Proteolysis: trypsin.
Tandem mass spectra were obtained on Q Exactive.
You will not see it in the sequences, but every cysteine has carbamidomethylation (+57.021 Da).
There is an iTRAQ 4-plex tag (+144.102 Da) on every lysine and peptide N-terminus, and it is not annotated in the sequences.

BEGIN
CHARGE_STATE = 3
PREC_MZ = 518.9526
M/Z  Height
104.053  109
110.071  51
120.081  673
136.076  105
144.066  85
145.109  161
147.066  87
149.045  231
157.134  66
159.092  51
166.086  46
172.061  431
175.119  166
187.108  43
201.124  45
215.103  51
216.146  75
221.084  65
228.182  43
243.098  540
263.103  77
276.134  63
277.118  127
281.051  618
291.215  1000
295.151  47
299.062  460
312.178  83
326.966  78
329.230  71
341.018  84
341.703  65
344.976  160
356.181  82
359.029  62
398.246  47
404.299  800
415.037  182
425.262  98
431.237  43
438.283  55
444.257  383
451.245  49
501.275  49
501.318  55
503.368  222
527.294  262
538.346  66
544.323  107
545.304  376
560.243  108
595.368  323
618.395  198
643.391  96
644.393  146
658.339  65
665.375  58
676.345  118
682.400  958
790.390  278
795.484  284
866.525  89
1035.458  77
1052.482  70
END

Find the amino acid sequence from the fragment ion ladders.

Precursor m/z 518.9526, charge 3+, neutral mass 1553.836 Da.

For the y series, read from the C-terminus and start from water plus a proton (19.018):
y1 291.215: +272.197 = K(+144.10)
y2 404.299: +113.084 = L/I
y3 503.368: +99.069 = V
y4 618.395: +115.027 = D
The gap from the last y ion to the whole peptide (MH+) is 936.45, which corresponds to a gap that this step does not resolve

Stepping through the b ions from the N-terminus, beginning from a proton (1.007):
b1 216.146: +215.139 = A with the terminal +144.10
b2 329.230: +113.084 = L/I
b3 444.257: +115.027 = D
b4 545.304: +101.047 = T
b5 676.345: +131.041 = M
b6 790.390: +114.045 = N
b8 1052.482: +262.092 = maybe D + F, or M + M; order not shown
Taking water and the last b ion from MH+ leaves 484.35 = a gap that this step does not resolve

b 790.390 plus y 618.395 differs from the neutral mass plus two protons by 147.07 = F

This spectrum was matched to ALDTMNFDVIK, which has a computed mass of 1553.837 Da. Note that the steps do not separate L from I.

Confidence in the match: high
Ions assigned: 104.05 [imm M]; 120.08 [imm F]; 145.11 [cleaved tag]; 187.11 [internal DV-CO]; 215.10 [internal DV]; 216.15 [b1]; 263.10 [internal FD]; 291.22 [y1]; 329.23 [b2]; 404.30 [y2]; 444.26 [b3]; 503.37 [y3]; 527.29 [b4-H2O]; 545.30 [b4]; 618.40 [y4]; 658.34 [b5-H2O]; 676.35 [b5]; 790.39 [b6]; 1035.46 [b8-NH3]; 1052.48 [b8]